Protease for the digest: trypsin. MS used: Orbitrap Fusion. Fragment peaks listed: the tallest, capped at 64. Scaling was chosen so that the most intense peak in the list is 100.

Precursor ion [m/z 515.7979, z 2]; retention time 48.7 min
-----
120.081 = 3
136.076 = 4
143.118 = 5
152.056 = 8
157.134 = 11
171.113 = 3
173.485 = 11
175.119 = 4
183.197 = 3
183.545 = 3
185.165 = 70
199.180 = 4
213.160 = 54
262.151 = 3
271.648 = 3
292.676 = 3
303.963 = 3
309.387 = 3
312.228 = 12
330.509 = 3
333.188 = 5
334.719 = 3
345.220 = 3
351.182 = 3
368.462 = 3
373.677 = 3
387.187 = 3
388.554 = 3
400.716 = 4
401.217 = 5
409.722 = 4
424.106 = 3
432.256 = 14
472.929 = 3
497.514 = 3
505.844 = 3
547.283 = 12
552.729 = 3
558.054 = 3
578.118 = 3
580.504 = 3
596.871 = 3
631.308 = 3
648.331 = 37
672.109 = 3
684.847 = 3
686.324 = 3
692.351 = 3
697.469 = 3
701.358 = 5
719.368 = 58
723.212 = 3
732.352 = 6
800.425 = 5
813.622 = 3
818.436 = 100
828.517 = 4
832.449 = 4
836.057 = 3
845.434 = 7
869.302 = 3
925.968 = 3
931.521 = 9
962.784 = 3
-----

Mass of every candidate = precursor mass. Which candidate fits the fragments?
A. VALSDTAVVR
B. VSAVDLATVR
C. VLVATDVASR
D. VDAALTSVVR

Choice C (VLVATDVASR).

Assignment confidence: almost certain, 99%
Assigned peaks: y1 = 175.119, y2 = 262.151, y3 = 333.188, y4 = 432.256, y5 = 547.283, y6 = 648.331, y7 = 719.368, y8 = 818.436, y8++ = 409.722, y9 = 931.521, b2 = 213.160, b3 = 312.228, y6-NH3 = 631.308, y7-H2O = 701.358, y7-H2O++ = 351.182, y8-H2O = 800.425, y8-H2O++ = 400.716, a2 = 185.165, int(VA-CO) = 143.118, int(VA) = 171.113, int(VATD) = 387.187